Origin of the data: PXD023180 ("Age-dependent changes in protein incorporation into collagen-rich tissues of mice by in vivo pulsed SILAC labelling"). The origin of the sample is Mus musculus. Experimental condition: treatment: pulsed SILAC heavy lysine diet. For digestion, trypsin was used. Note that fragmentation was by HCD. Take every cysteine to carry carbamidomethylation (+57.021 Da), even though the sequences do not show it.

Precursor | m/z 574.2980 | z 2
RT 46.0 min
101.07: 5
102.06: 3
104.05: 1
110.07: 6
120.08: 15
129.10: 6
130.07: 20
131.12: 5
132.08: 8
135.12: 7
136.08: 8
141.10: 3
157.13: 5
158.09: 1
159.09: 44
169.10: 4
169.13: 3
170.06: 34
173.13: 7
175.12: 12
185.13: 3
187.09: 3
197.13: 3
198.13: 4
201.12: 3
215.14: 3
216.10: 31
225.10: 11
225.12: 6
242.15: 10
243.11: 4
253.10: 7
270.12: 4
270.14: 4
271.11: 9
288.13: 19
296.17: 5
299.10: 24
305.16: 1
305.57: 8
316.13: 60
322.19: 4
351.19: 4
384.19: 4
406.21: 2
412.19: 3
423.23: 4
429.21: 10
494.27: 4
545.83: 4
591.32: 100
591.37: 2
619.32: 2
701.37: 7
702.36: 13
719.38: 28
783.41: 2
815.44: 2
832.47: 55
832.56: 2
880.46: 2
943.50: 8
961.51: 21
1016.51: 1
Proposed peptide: WEIQPATFR
Posterior probability: 99%
Runners-up: n/a
Modifications: none
Precursor error: -0.6 ppm
Share of listed intensity explained: 64%
Bonds covered: 8 of 8
From protein: Asporin (Aspn, Q99MQ4)
Organism: Mus musculus
Cleavage: one end was not made by the enzyme
Peak assignments: 175.12 y1; 322.19 y2; 423.23 y3; 494.27 y4; 591.32 y5; 296.17 y5²⁺; 719.38 y6; 832.47 y7; 961.51 y8; 316.13 b2; 429.21 b3; 158.09 y1-NH3; 305.16 y2-NH3; 406.21 y3-NH3; 701.37 y6-H2O; 702.36 y6-NH3; 351.19 y6-H2O²⁺; 815.44 y7-NH3; 943.50 y8-H2O; 288.13 a2; 141.10 internal-PA-CO; 169.10 internal-PA; 242.15 internal-IQ; 270.14 internal-PAT; 101.07 immonium Q; 102.06 immonium E; 120.08 immonium F; 159.09 immonium W